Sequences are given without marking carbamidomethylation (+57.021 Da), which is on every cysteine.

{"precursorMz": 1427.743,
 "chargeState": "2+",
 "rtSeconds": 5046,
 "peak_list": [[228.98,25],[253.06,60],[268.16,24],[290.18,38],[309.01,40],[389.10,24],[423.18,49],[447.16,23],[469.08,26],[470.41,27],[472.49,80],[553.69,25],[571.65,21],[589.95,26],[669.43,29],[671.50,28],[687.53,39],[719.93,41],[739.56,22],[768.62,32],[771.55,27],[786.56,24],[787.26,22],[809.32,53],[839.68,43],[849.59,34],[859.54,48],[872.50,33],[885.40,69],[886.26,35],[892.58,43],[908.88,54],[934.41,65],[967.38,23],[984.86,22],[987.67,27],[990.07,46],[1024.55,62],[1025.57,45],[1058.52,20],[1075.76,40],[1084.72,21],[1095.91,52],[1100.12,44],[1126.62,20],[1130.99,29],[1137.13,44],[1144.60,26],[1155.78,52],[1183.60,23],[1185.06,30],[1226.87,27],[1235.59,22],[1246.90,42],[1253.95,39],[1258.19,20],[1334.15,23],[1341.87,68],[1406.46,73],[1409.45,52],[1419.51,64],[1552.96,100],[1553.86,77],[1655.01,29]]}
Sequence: GLHDYTVVTGTGTPDGGAPPYQVVALLR, 0.90
Formula: C128H200N34O40 | Backbone bonds with an ion: 11 of 27 | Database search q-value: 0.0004
Assigned peaks: 1552.96 y15, 472.49 y4, 1553.86 y15 13C, 885.40 b8, 1155.78 y10, 423.18 b4, 687.53 b6, 290.18 b3-H2O, 886.26 b8 13C, 669.43 b6-H2O, 1226.87 y11, 1144.60 b11, 786.56 b7, 1183.60 b12-H2O, 571.65 y5, 1084.72 y22^2, 1058.52 y9, 1126.62 b11-H2O

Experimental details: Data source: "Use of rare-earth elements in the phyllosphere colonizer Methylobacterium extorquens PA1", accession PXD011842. The sample derives from Methylorubrum extorquens PA1. Conditions of this sample: strain: PA1; material: bacterial cells. Proteolysis: trypsin. Measured on Orbitrap Fusion (HCD). Fragment m/z values are accurate only to about 0.5.